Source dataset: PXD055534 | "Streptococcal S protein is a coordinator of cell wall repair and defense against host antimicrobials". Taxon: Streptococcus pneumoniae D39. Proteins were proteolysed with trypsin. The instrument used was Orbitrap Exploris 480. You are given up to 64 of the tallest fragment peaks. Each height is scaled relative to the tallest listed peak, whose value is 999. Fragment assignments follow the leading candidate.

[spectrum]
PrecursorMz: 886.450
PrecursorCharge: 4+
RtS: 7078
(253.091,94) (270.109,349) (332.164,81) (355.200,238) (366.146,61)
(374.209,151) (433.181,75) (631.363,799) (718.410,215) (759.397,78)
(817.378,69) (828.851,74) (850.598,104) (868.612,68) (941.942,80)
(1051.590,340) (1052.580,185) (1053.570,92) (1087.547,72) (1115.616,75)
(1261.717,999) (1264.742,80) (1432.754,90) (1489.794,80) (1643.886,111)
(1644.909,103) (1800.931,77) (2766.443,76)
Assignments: y6 = 718.410, y9 +YGI = 1051.590, y11 +PI = 1261.717, y11++ = 631.363, y15 = 1643.886, b3 +IIM[Oxidation] = 374.209, b17-NH3++ = 941.942, DH internal = 253.091, PDG internal = 270.109, IM[Oxidation]A internal = 332.164, M[Oxidation]AF internal = 366.146
Interpretation: IIM[Oxidation]AFDLDDHPEVGTQTPDGIPIYGISQIKDK, 0.60